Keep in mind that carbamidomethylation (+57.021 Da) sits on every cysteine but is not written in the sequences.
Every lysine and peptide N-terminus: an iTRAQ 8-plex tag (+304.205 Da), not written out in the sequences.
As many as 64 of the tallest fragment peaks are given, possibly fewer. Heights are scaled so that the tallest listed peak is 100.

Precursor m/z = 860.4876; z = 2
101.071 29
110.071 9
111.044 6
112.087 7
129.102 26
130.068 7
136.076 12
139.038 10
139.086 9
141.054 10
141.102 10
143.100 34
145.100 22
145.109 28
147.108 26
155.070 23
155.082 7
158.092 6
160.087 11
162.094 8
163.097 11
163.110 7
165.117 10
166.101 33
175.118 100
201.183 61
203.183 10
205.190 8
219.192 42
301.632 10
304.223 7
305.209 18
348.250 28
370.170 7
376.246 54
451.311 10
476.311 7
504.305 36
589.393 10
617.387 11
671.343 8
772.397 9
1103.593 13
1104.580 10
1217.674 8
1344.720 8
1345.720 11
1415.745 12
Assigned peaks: 175.12 (y1+), 376.25 (b1+), 504.31 (b2+), 101.07 (immonium Q), 348.25 (a1+), 305.21 (whole tag), 1103.59 (y10+), 617.39 (b3+), 1345.72 (y12+ M+1), 589.39 (a3+), 772.40 (y7+), 1344.72 (y12+), 671.34 (y6+), 112.09 (immonium R-NH3), 370.17 (y3-NH3+), 476.31 (a2+), 158.09 (y1-NH3+)
What it could be:
1. AQLFALTGVQPDR (99%)
Calculated mass: 1718.9622 Da | Error: -0.9 ppm | Bonds covered: 6 of 12 | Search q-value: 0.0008 | From protein: Ubiquitin carboxyl-terminal hydrolase (Usp14, Q9VKZ8) | Residues: 31-43 | Protein's organism: Drosophila melanogaster

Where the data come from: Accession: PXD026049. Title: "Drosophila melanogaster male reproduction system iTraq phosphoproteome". Sample organism: Drosophila melanogaster. Conditions of this sample: material: male reproductive system (testis, accessory gland, ejaculatory duct, ejaculatory bulb); extract: TiO2 phosphopeptide enrichment; mixed conditions: Wolbachia wMel-infected and uninfected males, 3 replicates each. For digestion, trypsin was used. Fragment spectra were generated by HCD and measured on Q Exactive HF.